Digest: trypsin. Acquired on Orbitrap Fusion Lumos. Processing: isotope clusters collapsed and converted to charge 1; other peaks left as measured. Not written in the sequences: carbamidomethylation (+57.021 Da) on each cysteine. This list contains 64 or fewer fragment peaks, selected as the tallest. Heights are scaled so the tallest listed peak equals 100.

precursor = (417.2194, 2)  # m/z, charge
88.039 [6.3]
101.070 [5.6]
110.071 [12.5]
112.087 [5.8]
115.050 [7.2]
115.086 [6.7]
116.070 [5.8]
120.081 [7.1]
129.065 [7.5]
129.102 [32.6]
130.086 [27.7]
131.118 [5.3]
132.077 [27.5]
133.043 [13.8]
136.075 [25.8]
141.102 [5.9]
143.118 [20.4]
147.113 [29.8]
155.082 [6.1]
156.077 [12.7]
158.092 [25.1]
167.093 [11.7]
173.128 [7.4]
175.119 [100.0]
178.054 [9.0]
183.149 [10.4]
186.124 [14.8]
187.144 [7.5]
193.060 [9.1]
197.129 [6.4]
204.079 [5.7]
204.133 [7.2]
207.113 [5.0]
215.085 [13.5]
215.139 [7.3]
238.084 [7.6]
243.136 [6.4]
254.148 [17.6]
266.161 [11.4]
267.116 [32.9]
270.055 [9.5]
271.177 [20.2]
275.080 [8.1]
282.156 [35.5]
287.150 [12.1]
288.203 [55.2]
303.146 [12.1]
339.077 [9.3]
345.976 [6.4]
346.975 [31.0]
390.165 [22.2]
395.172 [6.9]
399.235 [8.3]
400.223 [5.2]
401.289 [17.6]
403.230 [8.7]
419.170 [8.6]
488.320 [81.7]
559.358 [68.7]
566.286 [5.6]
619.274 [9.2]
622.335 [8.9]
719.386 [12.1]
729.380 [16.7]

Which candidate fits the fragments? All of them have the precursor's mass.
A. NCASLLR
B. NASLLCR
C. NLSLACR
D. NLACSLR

A fits best. Matched b and y ions per candidate: 7 for A, 2 for B, 2 for C and 3 for D.

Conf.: 99%
Interpreted peaks:
mz,ion
112.087,imm. R-NH3
133.043,imm. C(cam)
158.092,y1-NH3
175.119,y1
271.177,y2-NH3
275.080,b2
288.203,y2
401.289,y3
488.320,y4
559.358,y5
719.386,y6